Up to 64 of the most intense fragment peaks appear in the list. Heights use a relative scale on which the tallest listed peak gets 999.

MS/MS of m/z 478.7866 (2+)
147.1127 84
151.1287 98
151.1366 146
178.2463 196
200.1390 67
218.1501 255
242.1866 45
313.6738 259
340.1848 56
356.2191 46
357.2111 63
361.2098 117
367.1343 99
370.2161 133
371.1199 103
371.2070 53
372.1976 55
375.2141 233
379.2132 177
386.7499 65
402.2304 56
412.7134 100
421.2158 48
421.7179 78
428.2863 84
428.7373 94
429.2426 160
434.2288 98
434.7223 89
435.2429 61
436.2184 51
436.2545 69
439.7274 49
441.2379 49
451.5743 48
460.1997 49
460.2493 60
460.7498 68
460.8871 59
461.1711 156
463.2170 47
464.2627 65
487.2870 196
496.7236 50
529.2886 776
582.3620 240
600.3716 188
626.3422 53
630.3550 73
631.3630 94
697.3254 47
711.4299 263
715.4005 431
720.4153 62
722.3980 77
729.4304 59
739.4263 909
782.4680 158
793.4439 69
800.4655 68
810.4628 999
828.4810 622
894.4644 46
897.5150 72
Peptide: RAFPGPLAK, probability 99%
Chemical formula: C45H73N13O10; Mass error: -1.8 ppm; Share of listed intensity explained: 52%; Backbone bonds with an ion: 7 of 8; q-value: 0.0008; From protein: Protein transport protein Sec16A (SEC16A, O15027); Observed mass: 955.559 Da; Order not shown by the fragments: P4-G5
Interpreted peaks:
- y1, 147.1127
- y2, 218.1501
- y4, 428.2863
- y6, 582.3620
- y7, 729.4304
- y8, 800.4655
- b3, 375.2141
- b5, 529.2886
- b6, 626.3422
- b6^2, 313.6738
- b7, 739.4263
- b7^2, 370.2161
- b8, 810.4628
- y2-H2O, 200.1390
- b7-NH3, 722.3980
- b7-H2O^2, 361.2098
- b8-NH3, 793.4439
- a7, 711.4299
- a8, 782.4680
- internal PGPLA, 436.2545

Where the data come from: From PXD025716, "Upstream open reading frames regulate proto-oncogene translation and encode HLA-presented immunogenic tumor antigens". Sample organism: Homo sapiens. Conditions of this sample: material: CD34-enriched hematopoietic progenitor cells from mobilized blood; clinical group: benign (no hematological malignancy); extract: HLA class I peptides (W6/32 immunoaffinity); method: nano-LC-MS/MS, Orbitrap Fusion Lumos, CID, positive. Keep in mind that nobody digested this sample with a protease before measuring it. Ions fragmented via CID.